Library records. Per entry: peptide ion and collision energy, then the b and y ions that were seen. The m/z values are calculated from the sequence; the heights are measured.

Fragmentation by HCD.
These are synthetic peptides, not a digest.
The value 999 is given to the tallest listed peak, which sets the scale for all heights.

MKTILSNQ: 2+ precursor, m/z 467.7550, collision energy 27
147.08 999 y1
260.14 290 b2
261.12 380 y2
348.15 480 y3
361.19 160 b3
394.72 60 b7^2+
461.24 320 y4
474.27 320 b4
574.32 30 y5
587.36 490 b5
674.39 200 b6
675.37 120 y6
788.43 260 b7
803.46 230 y7

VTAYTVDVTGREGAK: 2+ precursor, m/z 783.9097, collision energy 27
147.11 70 y1
201.12 210 b2
272.16 120 b3
275.17 230 y3
435.22 190 b4
536.27 140 b5
566.80 240 y11^2+
617.34 500 y6
635.34 60 b6
648.33 599 y12^2+
675.34 60 b13^2+
683.85 839 y13^2+
718.38 470 y7
734.38 549 y14^2+
750.37 260 b7
817.45 599 y8
932.48 999 y9
1031.55 709 y10
1132.60 799 y11
1163.61 40 b11
1292.65 190 b12
1295.66 190 y12
1366.70 190 y13
1420.71 120 b14

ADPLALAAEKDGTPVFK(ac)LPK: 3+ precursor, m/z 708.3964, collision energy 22
187.07 78 b2
244.17 31 y2
284.12 47 b3
397.21 62 b4
435.78 999 y7^2+
468.25 156 b5
527.36 31 y4
576.80 31 b12^2+
581.33 140 b6
627.32 203 b13^2+
636.37 31 y11^2+
652.37 140 b7
674.42 94 y5
700.89 62 y12^2+
723.40 62 b8
736.41 203 y13^2+
771.93 328 y14^2+
773.49 31 y6
828.47 359 y15^2+
852.45 16 b9
863.99 375 y16^2+
870.54 562 y7
920.53 94 y17^2+
969.06 343 y18^2+
1152.59 47 b12
1253.64 343 b13

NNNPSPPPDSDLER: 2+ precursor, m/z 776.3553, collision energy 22
175.12 20 y1
229.09 460 b2
343.14 340 b3
417.25 20 y3
440.19 30 b4
513.25 290 y9^2+
527.22 320 b5
556.76 20 y10^2+
605.29 250 y11^2+
619.30 40 y5
624.27 30 b6
662.31 290 y12^2+
719.33 50 y13^2+
831.38 50 y7
928.44 140 y8
933.41 20 b9
1025.49 999 y9
1112.52 110 y10
1209.57 819 y11
1323.62 30 y12
1377.59 10 b13

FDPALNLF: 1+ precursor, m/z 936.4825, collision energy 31
263.10 180 b2
279.17 180 y2
360.16 400 b3
431.19 869 b4
544.28 999 b5
658.32 689 b6
674.39 609 y6
771.40 579 b7

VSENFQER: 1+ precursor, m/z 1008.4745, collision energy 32
175.12 999 y1
187.11 60 b2
430.19 180 b4
432.22 90 y3
577.26 230 b5
579.29 180 y4
693.33 839 y5
705.32 70 b6

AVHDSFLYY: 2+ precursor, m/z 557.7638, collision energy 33
182.08 999 y1
308.17 130 b3
329.15 879 b6^2+
345.14 430 y2
385.70 10 b7^2+
423.20 200 b4
510.23 250 b5
657.30 719 b6
770.38 869 b7
933.45 140 b8